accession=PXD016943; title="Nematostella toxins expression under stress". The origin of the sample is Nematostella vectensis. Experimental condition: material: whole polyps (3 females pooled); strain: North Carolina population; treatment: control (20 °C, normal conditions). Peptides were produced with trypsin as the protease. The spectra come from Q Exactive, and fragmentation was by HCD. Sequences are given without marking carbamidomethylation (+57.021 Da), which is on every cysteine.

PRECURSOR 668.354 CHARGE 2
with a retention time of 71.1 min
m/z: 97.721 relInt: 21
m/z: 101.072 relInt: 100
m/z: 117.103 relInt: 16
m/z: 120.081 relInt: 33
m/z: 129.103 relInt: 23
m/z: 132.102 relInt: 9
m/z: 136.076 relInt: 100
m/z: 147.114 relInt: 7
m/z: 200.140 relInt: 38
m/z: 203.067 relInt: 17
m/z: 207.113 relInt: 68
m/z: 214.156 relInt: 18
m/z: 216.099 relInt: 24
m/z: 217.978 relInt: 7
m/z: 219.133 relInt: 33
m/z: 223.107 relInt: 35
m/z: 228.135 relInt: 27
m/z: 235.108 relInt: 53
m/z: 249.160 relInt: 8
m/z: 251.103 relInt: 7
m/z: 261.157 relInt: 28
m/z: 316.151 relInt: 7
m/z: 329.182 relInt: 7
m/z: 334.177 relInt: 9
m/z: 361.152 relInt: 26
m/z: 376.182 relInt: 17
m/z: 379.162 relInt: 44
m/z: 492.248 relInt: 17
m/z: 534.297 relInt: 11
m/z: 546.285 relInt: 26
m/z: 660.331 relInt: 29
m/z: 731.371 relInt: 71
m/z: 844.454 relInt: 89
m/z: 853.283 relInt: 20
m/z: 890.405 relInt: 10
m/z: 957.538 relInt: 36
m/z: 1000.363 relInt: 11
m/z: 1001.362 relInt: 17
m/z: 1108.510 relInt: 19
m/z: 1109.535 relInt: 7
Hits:
* YSQILANGLDNK [very high]
Modified residues: none; Elemental formula: C58H94N16O20; Intensity explained: 61%; Cleavages seen: 9 of 11; Protein: Small ribosomal subunit protein uS13 (NEMVEDRAFT_v1g245261, A7SH82); Protein positions: 95-106; Protein's organism: Nematostella vectensis; Neutral mass: 1334.693 Da
Fragment assignments:
- 101.072: imm. Q
- 129.103: y1-H2O
- 136.076: imm. Y
- 147.114: y1
- 216.099: internal SQ
- 223.107: a2
- 251.103: b2
- 261.157: y2
- 329.182: internal SQI
- 361.152: b3-H2O
- 376.182: y3
- 379.162: b3
- 492.248: b4
- 534.297: y10-H2O(2+)
- 546.285: y5
- 660.331: y6
- 731.371: y7
- 844.454: y8
- 957.538: y9